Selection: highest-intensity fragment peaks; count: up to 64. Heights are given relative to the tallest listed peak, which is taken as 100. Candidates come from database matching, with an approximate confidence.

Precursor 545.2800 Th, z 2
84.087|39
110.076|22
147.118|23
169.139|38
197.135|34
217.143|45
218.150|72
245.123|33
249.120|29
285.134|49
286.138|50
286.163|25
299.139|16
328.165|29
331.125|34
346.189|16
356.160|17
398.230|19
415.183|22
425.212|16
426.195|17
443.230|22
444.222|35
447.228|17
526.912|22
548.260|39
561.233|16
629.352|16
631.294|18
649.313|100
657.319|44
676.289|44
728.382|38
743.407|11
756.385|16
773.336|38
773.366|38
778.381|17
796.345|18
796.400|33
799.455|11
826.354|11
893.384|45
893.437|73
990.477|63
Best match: VPPFTSQDAK
Est. probability: 99%
PTMs: none | Monoisotopic mass: 1088.5502 Da | Precursor mass error: -4.4 ppm | Matched intensity: 35% | Observed mass: 1088.545 Da | Order not fixed by the main ion series: P3-F4, S6-D8, A9-K10
Marked peaks:
649.313  y6
893.437  y8
218.150  y2
990.477  y9
676.289  PFTSQD internal
548.260  y5
331.125  SQD internal
443.230  y4-H2O
631.294  y6-H2O
447.228  y8²⁺
778.381  y7-H2O

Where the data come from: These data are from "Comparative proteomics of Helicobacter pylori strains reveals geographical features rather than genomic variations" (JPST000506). Protease used: trypsin.